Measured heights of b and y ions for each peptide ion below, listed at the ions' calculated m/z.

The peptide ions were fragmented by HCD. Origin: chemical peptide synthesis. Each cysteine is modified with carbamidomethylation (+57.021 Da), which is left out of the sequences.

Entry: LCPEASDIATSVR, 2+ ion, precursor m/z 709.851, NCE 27
175.119 10 y1+
274.122 386 b2+
361.219 12 y3+
462.267 23 y4+
533.304 53 y5+
571.254 17 b5+
573.293 999 y11++
646.388 49 y6+
653.309 103 y12++
658.286 3 b6+
761.415 42 y7+
848.447 92 y8+
886.398 5 b8+
919.484 127 y9+
957.435 3 b9+
1048.527 45 y10+
1145.580 847 y11+

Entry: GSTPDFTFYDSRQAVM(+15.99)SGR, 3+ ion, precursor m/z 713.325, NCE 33
175.119 120 y1+
283.142 14 y5++
466.208 18 y4+
504.256 918 y9++
561.770 96 y10++
565.276 20 y5+
636.313 19 y6+
643.301 262 y11++
716.836 492 y12++
764.372 46 y7+
767.359 647 y13++
840.894 893 y14++
898.407 658 y15++
946.933 999 y16++
997.457 31 y17++
1007.505 54 y9+

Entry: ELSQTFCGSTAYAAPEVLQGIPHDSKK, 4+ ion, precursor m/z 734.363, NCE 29
147.113 112 y1+
243.134 100 b2+
275.208 31 y2+
356.193 42 y6++
362.240 96 y3+
458.225 39 b4+
477.267 74 y4+
483.268 141 y13+++
559.272 114 b5+
561.817 20 y10++
584.981 21 y16+++
611.351 84 y11++
614.326 54 y5+
675.872 36 y12++
690.360 23 y20+++
706.341 88 b6+
711.378 803 y6+
724.399 999 y13++
759.917 324 y14++
795.436 339 y15++
824.462 43 y7+
876.968 338 y16++
881.484 241 y8+
912.486 169 y17++
963.010 79 y18++
1006.526 31 y19++
1009.543 118 y9+
1035.037 30 y20++
1122.627 118 y10+
1182.510 60 b11+
1188.586 26 y22++
1221.695 39 y11+
1350.738 29 y12+
1447.790 107 y13+
1518.828 23 y14+

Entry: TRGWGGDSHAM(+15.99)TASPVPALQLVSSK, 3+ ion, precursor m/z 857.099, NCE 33
147.113 358 y1+
234.145 230 y2+
321.177 516 y3+
477.712 895 b9++
513.231 534 b10++
533.329 274 y5+
586.749 695 b11++
637.273 234 b12++
672.791 309 b13++
716.307 460 b14++
730.327 840 b7+
814.368 632 b16++
817.359 447 b8+
898.413 249 b18++
942.562 999 y9+
954.418 344 b9+
1138.683 570 y11+
1168.576 199 b23++

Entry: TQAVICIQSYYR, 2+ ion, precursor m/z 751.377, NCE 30
175.119 156 y1+
230.114 735 b2+
301.151 796 b3+
400.219 284 b4+
588.278 69 y4+
716.336 203 y5+
829.420 161 y6+
989.451 779 y7+
1102.535 999 y8+
1201.603 380 y9+
1272.641 620 y10+

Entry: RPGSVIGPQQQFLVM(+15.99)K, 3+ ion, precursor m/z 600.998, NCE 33
147.113 229 y1+
294.148 359 y2+
305.687 35 b6++
334.198 159 b7++
382.724 62 b8++
393.217 209 y3+
398.215 45 b4+
446.754 111 b9++
497.283 469 b5+
506.301 186 y4+
510.783 96 b10++
567.802 186 y9++
574.812 103 b11++
596.313 62 y10++
610.367 699 b6+
648.346 94 b12++
653.369 272 y5+
667.389 999 b7+
704.888 52 b13++
781.428 139 y6+
892.500 289 b9+
909.486 132 y7+

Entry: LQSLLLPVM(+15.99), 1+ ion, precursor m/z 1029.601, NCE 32
166.053 203 y1+
242.150 99 b2+
265.122 95 y2+
329.182 126 b3+
362.174 999 y3+
442.266 174 b4+
475.258 231 y4+
555.350 138 b5+
588.343 6 y5+
668.434 30 b6+
701.427 3 y6+
765.487 3 b7+

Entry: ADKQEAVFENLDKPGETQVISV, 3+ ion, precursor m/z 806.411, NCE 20
118.086 46 y1+
205.118 638 y2+
318.202 186 y3+
417.271 17 y4+
443.225 23 b4+
509.746 31 b9++
566.767 39 b10++
572.267 36 b5+
623.309 95 b11++
643.305 35 b6+
680.823 40 b12++
742.373 168 b7+
744.870 63 b13++
886.429 107 b16++
889.441 57 b8+
929.494 78 y9+
936.952 69 b17++
1000.982 630 b18++
1018.484 49 b9+
1050.516 999 b19++
1052.034 207 y19++
1107.058 550 b20++
1132.527 22 b10+
1150.574 37 b21++
1172.616 36 y11+
1173.595 22 y21++
1245.611 33 b11+
1360.638 58 b12+

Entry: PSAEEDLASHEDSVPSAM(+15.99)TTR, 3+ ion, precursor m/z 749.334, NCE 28
175.119 102 y1+
185.092 231 b2+
256.129 84 b3+
385.172 118 b4+
390.189 426 y7++
519.230 124 b10++
583.752 134 b11++
629.241 95 b6+
641.265 174 b12++
673.804 69 y12++
682.319 72 y6+
684.781 294 b13++
717.320 93 y13++
734.315 167 b14++
752.838 49 y14++
779.372 999 y7+
809.380 107 y15++
866.894 99 y16++
878.440 54 y8+
931.415 117 y17++
965.472 120 y9+
995.937 92 y18++
1031.455 304 y19++
1074.971 275 y20++
1080.499 132 y10+
1209.542 100 y11+
1368.555 58 b13+
1467.623 65 b14+

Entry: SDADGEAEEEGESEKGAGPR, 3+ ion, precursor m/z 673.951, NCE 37
175.119 91 y1+
203.066 999 b2+
272.172 99 y2+
274.103 280 b3+
329.193 232 y3+
389.130 116 b4+
400.230 116 y4+
401.214 73 y8++
457.252 599 y5+
465.736 47 y9++
494.246 206 y10++
558.768 226 y11++
585.347 380 y6+
623.289 202 y12++
687.810 248 y13++
714.389 179 y7+
723.329 354 y14++
801.421 592 y8+
816.361 145 y16++
930.464 157 y9+
987.485 842 y10+
1116.528 463 y11+
1245.571 363 y12+
1374.613 170 y13+
1445.650 84 y14+

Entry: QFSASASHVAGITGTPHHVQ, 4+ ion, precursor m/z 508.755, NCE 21
147.076 81 y1+
246.145 25 y2+
276.134 83 b2+
309.161 231 y5++
359.685 34 y6++
363.166 13 b3+
383.204 16 y3+
388.196 55 y7++
408.685 29 b8++
438.720 91 y8++
451.906 74 y13+++
458.220 34 b9++
480.916 159 y14+++
493.738 42 b10++
504.595 352 y15+++
520.263 30 y4+
522.249 20 b11++
523.773 91 y10++
533.606 999 y16+++
557.285 391 y17+++
559.291 120 y11++
578.791 35 b12++
586.296 879 y18+++
596.292 19 b18+++
608.825 69 y12++
617.315 304 y5+
629.315 78 b13++
629.315 78 b19+++
635.318 92 y19+++
708.349 14 b15++
718.363 18 y6+
720.871 21 y14++
775.385 54 y7+
876.432 42 y8+

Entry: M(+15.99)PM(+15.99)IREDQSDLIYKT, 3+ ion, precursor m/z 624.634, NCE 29
120.066 70 y1+
245.095 93 b2+
248.160 349 y2+
262.658 10 y4++
319.200 17 y5++
331.162 9 b5++
392.131 40 b3+
411.224 203 y3+
453.196 81 b7++
505.215 17 b4+
517.226 66 b8++
524.308 102 y4+
560.742 27 b9++
618.255 999 b10++
637.392 92 y5+
674.797 539 b11++
684.344 62 y11++
731.339 107 b12++
740.886 83 y12++
752.419 46 y6+
812.871 26 b13++
814.403 122 y13++
839.451 65 y7+
862.930 175 y14++
905.386 16 b7+
967.509 24 y8+
1120.476 17 b9+
1211.579 12 y10+
1235.503 90 b10+
1348.587 108 b11+
1461.671 28 b12+